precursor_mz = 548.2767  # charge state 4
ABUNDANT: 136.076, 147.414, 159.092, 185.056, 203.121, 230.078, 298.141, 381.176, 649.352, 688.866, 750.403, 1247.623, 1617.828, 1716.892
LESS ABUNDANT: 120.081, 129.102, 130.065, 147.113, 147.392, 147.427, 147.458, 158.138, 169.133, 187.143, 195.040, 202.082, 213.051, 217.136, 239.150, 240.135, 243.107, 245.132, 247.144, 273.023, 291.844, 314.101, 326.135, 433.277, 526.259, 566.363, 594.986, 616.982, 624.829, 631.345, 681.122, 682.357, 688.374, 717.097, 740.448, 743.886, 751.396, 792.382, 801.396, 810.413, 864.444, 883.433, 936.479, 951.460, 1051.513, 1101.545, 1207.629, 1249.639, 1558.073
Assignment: DNIMVNQKPVDWTSETGKK, probability 99%
Mods: none; Monoisotopic mass: 2189.0787 Da; Precursor error: -0.4 ppm; Bond coverage: 10 of 18; Order taken from the database: D1-N2, I3-M4, N6-K8, P9-V10, S14-E15, T16-K18
Ions assigned:
- y1-H2O, 129.102
- y1, 147.113
- imm(W), 159.092
- a2, 202.082
- b2-NH3, 213.051
- int IM-CO, 217.136
- b2, 230.078
- int NQ, 243.107
- int IM, 245.132
- b3-NH3, 326.135
- y4, 433.277
- y9^2, 526.259
- y6-H2O, 631.345
- y6, 649.352
- y13-NH3^2, 743.886
- y7, 750.403
- y8, 936.479
- y9, 1051.513
- y11, 1247.623
- y14, 1617.828
- y15, 1716.892

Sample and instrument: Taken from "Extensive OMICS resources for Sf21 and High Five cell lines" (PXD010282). The study covers Spodoptera frugiperda and Trichoplusia ni. The sample: strain: High Five; material: cells; extract: tryptic peptides, high pH reversed-phase prefractionated; method: MaxQuant Andromeda peak list, HCD FTMS. Enzymatic digestion was performed using trypsin. The peak lists were processed by MaxQuant, which moves fragments of known charge to their 1+ m/z.